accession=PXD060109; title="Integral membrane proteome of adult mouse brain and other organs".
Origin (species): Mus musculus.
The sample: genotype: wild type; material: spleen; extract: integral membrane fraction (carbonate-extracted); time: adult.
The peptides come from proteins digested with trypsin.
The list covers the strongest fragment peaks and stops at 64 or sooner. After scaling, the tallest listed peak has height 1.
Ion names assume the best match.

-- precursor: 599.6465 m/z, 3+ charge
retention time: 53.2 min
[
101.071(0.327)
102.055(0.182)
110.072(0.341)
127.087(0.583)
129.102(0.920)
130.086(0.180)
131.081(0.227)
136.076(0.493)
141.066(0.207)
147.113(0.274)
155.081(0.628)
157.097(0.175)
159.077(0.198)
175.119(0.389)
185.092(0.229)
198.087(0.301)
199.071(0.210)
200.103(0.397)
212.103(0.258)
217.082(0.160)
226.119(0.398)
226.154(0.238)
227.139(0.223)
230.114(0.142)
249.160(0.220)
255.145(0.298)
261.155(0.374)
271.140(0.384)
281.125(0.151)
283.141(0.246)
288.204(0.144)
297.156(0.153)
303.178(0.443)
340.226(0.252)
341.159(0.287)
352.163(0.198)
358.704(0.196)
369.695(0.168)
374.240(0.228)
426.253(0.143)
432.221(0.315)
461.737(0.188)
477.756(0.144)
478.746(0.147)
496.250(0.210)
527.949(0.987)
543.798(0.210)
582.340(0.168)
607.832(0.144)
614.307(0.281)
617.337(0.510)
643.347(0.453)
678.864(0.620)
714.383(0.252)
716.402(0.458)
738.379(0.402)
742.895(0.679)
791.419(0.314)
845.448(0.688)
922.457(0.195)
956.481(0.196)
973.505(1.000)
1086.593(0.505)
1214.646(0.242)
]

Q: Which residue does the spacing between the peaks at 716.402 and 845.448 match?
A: Peak-to-peak difference 129.046; matches glutamate (E), residue mass 129.043.

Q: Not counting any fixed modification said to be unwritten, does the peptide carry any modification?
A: Yes, it has carbamidomethylation on K14.

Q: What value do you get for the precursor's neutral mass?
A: 1795.918 Da, i.e. (m/z − 1.00728) × 3.

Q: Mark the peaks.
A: Q immonium (101.07), E immonium (102.06), internal GP-CO (127.09), a2 (131.08), b2-H2O (141.07), internal GP (155.08), b2 (159.08), y1 (175.12), b3-H2O (198.09), internal AQ (200.10), internal GPG (212.10), internal PGA (226.12), internal AAQ (271.14), internal GPGA (283.14), internal PGAA (297.16), y2 (303.18), b5-H2O (352.16), y5++ (358.70), y3 (432.22), y7-NH3++ (478.75), internal PGAAAQ (496.25), y14+++ (527.95), y8++ (543.80), y9++ (607.83), y4 (617.34), y10++ (643.35), y11++ (678.86), y12++ (714.38), y5 (716.40), y13++ (742.90), y14++ (791.42), y6 (845.45), y7-NH3 (956.48), y7 (973.51), y8 (1086.59), y9 (1214.65)

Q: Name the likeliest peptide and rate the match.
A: {"ASGPGAAAQIQEVK[+57.0215]EQR": 0.90}